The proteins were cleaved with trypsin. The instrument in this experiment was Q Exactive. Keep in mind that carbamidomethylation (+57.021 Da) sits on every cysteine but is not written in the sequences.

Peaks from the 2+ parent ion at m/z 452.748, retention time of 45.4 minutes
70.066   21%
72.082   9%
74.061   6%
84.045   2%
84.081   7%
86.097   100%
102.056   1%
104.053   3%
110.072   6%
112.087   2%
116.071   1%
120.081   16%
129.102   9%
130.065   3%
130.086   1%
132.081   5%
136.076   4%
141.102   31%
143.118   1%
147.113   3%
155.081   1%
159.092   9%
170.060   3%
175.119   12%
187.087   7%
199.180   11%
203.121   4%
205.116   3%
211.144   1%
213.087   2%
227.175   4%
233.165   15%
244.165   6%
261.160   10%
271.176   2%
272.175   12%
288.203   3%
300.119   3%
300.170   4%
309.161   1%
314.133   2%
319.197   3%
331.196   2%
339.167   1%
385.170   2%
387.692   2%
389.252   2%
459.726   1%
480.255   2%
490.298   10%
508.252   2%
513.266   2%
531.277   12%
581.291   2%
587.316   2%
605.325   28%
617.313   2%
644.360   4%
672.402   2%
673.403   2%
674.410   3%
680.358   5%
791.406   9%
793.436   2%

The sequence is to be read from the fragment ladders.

Neutral mass 903.481 Da (precursor m/z 452.748, 2+).

Start at 19.018 (water plus a proton) and follow the y series from the C-terminus:
y1 175.119: +156.101 = R
y2 288.203: +113.084 = L/I
y3 389.252: +101.049 = T
y4 490.298: +101.046 = T
y5 605.325: +115.027 = D
y6 791.406: +186.081 = W
Intact peptide (MH+) less the final y ion: 113.08 = L/I

Assigned peptide LWDTTLR, theoretical mass 903.481 Da. The masses do not tell L from I, so that choice is not read from the ladders.

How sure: very high, 99%
Peak identities: 74.061 is imm T; 86.097 is imm L/I; 112.087 is imm R-NH3; 159.092 is imm W; 175.119 is y1; 271.176 is y2-NH3; 272.175 is a2; 288.203 is y2; 300.170 is b2; 387.692 is y6-NH3^2; 389.252 is y3; 490.298 is y4; 587.316 is y5-H2O; 605.325 is y5; 791.406 is y6